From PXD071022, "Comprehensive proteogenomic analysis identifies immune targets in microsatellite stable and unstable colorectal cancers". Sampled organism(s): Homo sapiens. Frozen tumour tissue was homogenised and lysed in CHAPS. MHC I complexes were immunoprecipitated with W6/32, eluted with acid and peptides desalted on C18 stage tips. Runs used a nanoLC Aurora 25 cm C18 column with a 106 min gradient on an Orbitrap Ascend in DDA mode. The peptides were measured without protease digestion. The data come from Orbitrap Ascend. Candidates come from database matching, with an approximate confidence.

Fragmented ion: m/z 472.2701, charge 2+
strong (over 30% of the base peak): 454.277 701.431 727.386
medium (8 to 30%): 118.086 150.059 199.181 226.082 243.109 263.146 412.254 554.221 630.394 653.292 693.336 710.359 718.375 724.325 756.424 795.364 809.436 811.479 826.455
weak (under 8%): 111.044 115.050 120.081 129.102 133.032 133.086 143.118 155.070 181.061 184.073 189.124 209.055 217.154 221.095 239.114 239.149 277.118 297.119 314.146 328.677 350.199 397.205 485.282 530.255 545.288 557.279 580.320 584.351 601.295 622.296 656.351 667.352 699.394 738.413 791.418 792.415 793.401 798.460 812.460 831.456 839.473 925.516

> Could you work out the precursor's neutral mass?
It comes to 942.526 Da, via (m/z − 1.00728) × 2.

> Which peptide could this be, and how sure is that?
#1 NQASRVAVV, probability 99%

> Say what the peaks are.
118.086 → y1 +V
217.154 → y2 +V
630.394 → y6
701.431 → y7 +A
243.109 → b2 +NQ
314.146 → b3 +A
557.279 → b5 +SR
656.351 → b6 +V
328.677 → b6++
727.386 → b7 +A
826.455 → b8 +V
811.479 → y8-H2O
812.460 → y8-NH3
226.082 → b2-NH3
297.119 → b3-NH3
710.359 → b7-NH3
699.394 → a7
798.460 → a8
Probable second peptide in the scan: THEDAVAAM [z=2] - y1 150.059, y2 221.095, b2 239.114, b5 554.221, b6 653.292, b7 724.325, b8 795.364